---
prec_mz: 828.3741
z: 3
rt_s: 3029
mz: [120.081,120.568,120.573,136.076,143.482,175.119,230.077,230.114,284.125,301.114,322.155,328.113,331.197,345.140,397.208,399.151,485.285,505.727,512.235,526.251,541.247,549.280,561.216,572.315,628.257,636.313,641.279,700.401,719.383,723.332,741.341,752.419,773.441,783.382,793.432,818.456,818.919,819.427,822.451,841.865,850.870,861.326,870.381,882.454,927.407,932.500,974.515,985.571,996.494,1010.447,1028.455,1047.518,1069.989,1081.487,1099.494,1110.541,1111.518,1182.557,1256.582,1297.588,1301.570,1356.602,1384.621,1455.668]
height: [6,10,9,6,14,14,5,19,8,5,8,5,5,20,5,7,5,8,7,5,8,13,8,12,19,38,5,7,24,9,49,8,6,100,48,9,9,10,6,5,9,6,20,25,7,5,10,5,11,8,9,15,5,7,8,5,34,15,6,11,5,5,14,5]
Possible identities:
1. TQDPDAIEGTASDAN(+0.98)NVFSNLM(+15.99)R	0.95
Formula: C101H159N29O42S; Calculated monoisotopic mass: 2482.0918 Da; Matched intensity: 72%; Bonds covered: 18 of 22; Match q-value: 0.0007; Protein's organism: Caenorhabditis elegans
Fragment ions: 120.08: imm F; 175.12: y1; 230.08: int(N(+0.98)N); 230.11: b2; 284.13: int(PDA); 301.11: int(AN(+0.98)N); 322.16: y2; 328.11: b3-NH3; 345.14: b3; 397.21: int(PDAI); 399.15: int(DPDA); 485.29: y4-CH4SO; 526.25: int(PDAIE); 549.28: y4; 572.32: y5-CH4SO; 628.26: b6; 636.31: y5; 719.38: y6-CH4SO; 723.33: b7-H2O; 741.34: b7; 783.38: y6; 818.46: y7-CH4SO; 870.38: b8; 882.45: y7; 927.41: b9; 932.50: y8-CH4SO; 996.49: y8; 1010.45: b10-H2O; 1028.46: b10; 1047.52: y9-CH4SO; 1069.99: y20++; 1081.49: b11-H2O; 1099.49: b11; 1111.52: y9; 1182.56: y10; 1297.59: y11; 1384.62: y12; 1455.67: y13

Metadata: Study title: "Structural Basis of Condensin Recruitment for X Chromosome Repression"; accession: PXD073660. Derived from Caenorhabditis elegans. Recorded for this sample: treatment: BS3 cross-linking; dose: 0.5 mM BS3; extract: in-gel trypsin digest of cross-linked bands. The digest was prepared with trypsin. MS instrument: Orbitrap Ascend.